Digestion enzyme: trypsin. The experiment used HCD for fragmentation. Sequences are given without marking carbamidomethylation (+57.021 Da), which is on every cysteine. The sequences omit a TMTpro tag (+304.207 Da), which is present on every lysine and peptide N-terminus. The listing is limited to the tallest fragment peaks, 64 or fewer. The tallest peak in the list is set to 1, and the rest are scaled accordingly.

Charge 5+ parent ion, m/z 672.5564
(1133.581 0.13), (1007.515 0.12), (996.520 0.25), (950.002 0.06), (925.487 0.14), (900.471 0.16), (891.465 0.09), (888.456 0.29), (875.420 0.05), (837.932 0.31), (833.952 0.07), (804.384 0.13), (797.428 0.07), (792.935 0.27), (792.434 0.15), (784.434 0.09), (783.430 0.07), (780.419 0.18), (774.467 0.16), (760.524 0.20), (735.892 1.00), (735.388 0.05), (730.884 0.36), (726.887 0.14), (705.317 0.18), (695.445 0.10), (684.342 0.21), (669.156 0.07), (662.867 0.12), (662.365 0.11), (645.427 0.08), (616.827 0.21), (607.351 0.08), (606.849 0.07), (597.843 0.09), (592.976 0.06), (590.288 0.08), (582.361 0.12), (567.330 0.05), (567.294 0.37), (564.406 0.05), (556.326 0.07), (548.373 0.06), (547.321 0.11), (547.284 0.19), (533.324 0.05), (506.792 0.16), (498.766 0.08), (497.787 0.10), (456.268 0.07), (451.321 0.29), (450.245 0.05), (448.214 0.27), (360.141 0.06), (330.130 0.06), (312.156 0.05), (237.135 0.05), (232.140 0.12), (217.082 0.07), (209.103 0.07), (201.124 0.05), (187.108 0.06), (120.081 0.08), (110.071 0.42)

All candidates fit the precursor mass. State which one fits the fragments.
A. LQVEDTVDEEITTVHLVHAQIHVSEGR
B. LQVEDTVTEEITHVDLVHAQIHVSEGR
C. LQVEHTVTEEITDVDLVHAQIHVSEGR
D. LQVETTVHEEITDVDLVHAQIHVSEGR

The answer is LQVEHTVTEEITDVDLVHAQIHVSEGR, option C. Series b and y, matched ions: 14 for A, 18 for B, 26 for C and 23 for D.

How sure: 99%
Assigned peaks:
735.892 b10++
110.071 immonium H
567.294 y10++
730.884 y13++
837.932 y15++
888.456 y16++
792.935 b11++ isotope
448.214 y4
996.520 y9
616.827 y11++
684.342 y6
547.284 y5
780.419 y14++
774.467 b4
506.792 b6++
900.471 b13++
792.434 b11++
925.487 y8
726.887 b10-H2O++
1133.581 y10
662.867 b9-H2O++ isotope
232.140 y2
1007.515 b15++
547.321 b7-H2O++
662.365 b9-H2O++
497.787 b6-H2O++
891.465 b13-H2O++
597.843 b8-H2O++
498.766 y9++
645.427 b3
607.351 b8++ isotope
669.156 p-NH3^5
783.430 b11-H2O++
456.268 b5++
833.952 b12-H2O++
556.326 b7++
217.082 internal TD
797.428 y7
606.849 b8++
209.103 internal HA
187.108 internal VS
360.141 internal TEE
330.130 internal DVD
950.002 b14++
237.135 internal VH
450.245 internal HAQI
201.124 internal TV